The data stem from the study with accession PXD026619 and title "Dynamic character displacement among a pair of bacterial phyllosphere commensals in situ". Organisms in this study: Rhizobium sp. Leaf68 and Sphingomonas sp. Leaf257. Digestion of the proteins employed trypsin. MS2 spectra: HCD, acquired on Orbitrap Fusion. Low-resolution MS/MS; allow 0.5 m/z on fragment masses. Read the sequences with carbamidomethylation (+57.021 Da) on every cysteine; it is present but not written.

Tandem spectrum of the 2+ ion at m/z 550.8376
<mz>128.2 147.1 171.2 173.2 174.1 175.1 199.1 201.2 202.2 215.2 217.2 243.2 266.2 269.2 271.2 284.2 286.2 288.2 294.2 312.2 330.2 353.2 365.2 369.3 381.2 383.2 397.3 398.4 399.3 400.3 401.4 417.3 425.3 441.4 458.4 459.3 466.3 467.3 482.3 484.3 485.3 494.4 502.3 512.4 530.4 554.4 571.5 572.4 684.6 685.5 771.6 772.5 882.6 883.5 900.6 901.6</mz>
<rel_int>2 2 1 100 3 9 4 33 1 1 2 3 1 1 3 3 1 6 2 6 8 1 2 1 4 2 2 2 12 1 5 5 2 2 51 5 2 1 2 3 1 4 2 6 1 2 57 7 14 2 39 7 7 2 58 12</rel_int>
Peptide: SIESILGLIR [99%]
Formula: C49H89N13O15
Precursor mass error: +0.5 ppm
Intensity explained: 88%
Backbone bonds with an ion: 8 of 9
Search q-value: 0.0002
Neutral mass: 1099.661 Da
Matched peaks: a2+ (173.2), y1+ (175.1), b2+ (201.2), y2-NH3+ (271.2), y2+ (288.2), b3-H2O+ (312.2), b3+ (330.2), b4-H2O+ (399.3), b4-H2O+ M+1 (400.3), y3+ (401.4), b4+ (417.3), y4+ (458.4), y4+ M+1 (459.3), a5+ (502.3), b5-H2O+ (512.4), b5+ (530.4), y5+ (571.5), y5+ M+1 (572.4), y6+ (684.6), y6+ M+1 (685.5), y7+ (771.6), y7+ M+1 (772.5), y8-H2O+ (882.6), y8+ (900.6), y8+ M+1 (901.6)